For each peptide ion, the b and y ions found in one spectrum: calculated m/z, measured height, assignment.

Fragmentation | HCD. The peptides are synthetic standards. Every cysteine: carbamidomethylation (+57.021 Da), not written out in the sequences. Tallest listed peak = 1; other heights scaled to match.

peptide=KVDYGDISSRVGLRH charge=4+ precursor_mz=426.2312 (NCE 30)
156.077 (0.060) "y1"
304.510 (0.040) "y8³⁺"
342.205 (0.020) "y9³⁺"
343.198 (0.070) "b3"
412.746 (0.120) "y7²⁺"
456.262 (1.000) "y8²⁺"
482.283 (0.010) "y4"
506.261 (0.060) "b4"
512.804 (0.200) "y9²⁺"
563.282 (0.050) "b5"
570.318 (0.110) "y10²⁺"
581.352 (0.010) "y5"
598.828 (0.060) "y11²⁺"
678.309 (0.260) "b6"

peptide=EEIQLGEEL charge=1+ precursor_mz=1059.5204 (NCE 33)
132.102 (0.050) "y1"
259.092 (1.000) "b2"
261.145 (0.060) "y2"
372.177 (0.440) "b3"
390.187 (0.010) "y3"
447.209 (0.030) "y4"
500.235 (0.300) "b4"
560.293 (0.070) "y5"
613.319 (0.090) "b5"
670.341 (0.150) "b6"
688.351 (0.030) "y6"
799.383 (0.020) "b7"

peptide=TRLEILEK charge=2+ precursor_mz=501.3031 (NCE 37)
147.113 (0.570) "y1"
250.645 (0.040) "b4²⁺"
276.155 (0.210) "y2"
307.187 (0.010) "b5²⁺"
371.240 (0.040) "b3"
389.239 (0.080) "y3"
500.283 (1.000) "b4"
502.324 (0.030) "y4"
613.367 (0.980) "b5"
631.366 (0.020) "y5"
726.451 (0.520) "b6"
744.450 (0.040) "y6"
855.493 (0.290) "b7"

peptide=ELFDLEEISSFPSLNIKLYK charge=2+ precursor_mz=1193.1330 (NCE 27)
243.134 (0.111) "b2"
310.176 (0.167) "y2"
423.260 (0.167) "y3"
505.229 (0.222) "b4"
551.355 (0.167) "y4"
618.313 (0.167) "b5"
664.439 (0.056) "y5"
747.356 (0.222) "b6"
778.482 (0.111) "y6"
876.399 (0.444) "b7"
941.022 (0.111) "y16²⁺"
989.483 (0.278) "b8"
998.536 (0.111) "y17²⁺"
1072.070 (0.111) "y18²⁺"
1075.651 (1.000) "y9"
1222.719 (0.278) "y10"
1309.751 (0.278) "y11"
1396.783 (0.722) "y12"
1509.868 (0.222) "y13"
1638.910 (0.167) "y14"
1767.953 (0.111) "y15"

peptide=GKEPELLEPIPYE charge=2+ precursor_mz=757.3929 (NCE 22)
148.060 (0.030) "y1"
186.124 (0.020) "b2"
311.124 (0.040) "y2"
315.166 (0.030) "b3"
408.177 (1.000) "y3"
541.262 (0.020) "b5"
602.335 (0.050) "b11²⁺"
618.313 (0.100) "y5"
654.346 (0.030) "b6"
683.866 (0.070) "b12²⁺"
747.356 (0.090) "y6"
767.430 (0.130) "b7"
860.440 (0.020) "y7"
896.472 (0.090) "b8"
1106.609 (0.620) "b10"
1199.619 (0.020) "y10"
1366.725 (0.010) "b12"

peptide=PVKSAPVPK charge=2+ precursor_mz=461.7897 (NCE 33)
147.113 (0.350) "y1"
197.128 (0.240) "b2"
244.166 (1.000) "y2"
325.223 (0.080) "b3"
363.729 (0.090) "y7²⁺"
413.263 (0.040) "y8²⁺"
440.287 (0.130) "y4"
483.293 (0.240) "b5"
511.324 (0.050) "y5"
580.345 (0.080) "b6"
598.356 (0.290) "y6"
679.414 (0.210) "b7"
726.451 (0.580) "y7"
825.519 (0.150) "y8"

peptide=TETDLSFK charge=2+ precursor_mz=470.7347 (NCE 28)
147.113 (0.070) "y1"
231.098 (0.510) "b2"
294.181 (0.110) "y2"
332.145 (0.020) "b3"
381.213 (0.150) "y3"
447.172 (0.010) "b4"
494.297 (0.170) "y4"
609.324 (0.120) "y5"
710.372 (1.000) "y6"
839.415 (0.110) "y7"

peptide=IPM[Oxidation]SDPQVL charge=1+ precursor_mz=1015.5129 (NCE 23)
358.180 (0.050) "b3"
445.212 (0.040) "b4"
456.282 (0.480) "y4"
560.238 (0.920) "b5"
571.309 (0.040) "y5"
657.291 (0.030) "b6"
658.341 (0.040) "y6"
785.350 (0.230) "b7"
805.376 (0.050) "y7"
884.418 (1.000) "b8"
902.429 (0.260) "y8"